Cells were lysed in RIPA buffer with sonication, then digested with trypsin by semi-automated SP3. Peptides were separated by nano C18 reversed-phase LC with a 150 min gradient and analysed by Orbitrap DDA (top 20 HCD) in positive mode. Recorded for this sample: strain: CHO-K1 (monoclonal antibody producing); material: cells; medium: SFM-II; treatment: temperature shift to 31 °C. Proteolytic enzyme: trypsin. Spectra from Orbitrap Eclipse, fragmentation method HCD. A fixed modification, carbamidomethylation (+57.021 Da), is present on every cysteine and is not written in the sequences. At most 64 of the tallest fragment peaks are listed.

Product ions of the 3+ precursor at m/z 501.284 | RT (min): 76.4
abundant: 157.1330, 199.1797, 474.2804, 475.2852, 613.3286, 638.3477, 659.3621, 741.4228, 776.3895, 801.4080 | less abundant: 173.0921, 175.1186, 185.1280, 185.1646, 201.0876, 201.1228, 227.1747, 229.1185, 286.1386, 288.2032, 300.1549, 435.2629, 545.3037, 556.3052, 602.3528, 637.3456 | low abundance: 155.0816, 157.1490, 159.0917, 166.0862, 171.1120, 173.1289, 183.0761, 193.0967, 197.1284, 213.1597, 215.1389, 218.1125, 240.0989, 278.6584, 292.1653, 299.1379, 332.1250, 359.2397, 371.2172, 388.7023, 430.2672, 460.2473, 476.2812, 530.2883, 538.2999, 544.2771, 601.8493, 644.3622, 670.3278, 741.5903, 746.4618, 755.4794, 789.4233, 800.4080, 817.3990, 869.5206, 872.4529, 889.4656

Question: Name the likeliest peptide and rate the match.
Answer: ALDLGYKPGIDAIR [very strong]

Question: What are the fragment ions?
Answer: 157.1330 a2 | 175.1186 y1 | 185.1280 b2 | 286.1386 int DLG | 288.2032 y2 | 300.1549 b3 | 359.2397 y3 | 371.2172 y7++ | 435.2629 y8++ | 545.3037 y10++ | 601.8493 y11++ | 659.3621 y12++ | 741.4228 y7 | 869.5206 y8

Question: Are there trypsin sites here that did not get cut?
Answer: There are none.

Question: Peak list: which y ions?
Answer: y1, y2, y3, y7, y8, y10, y11 and y12.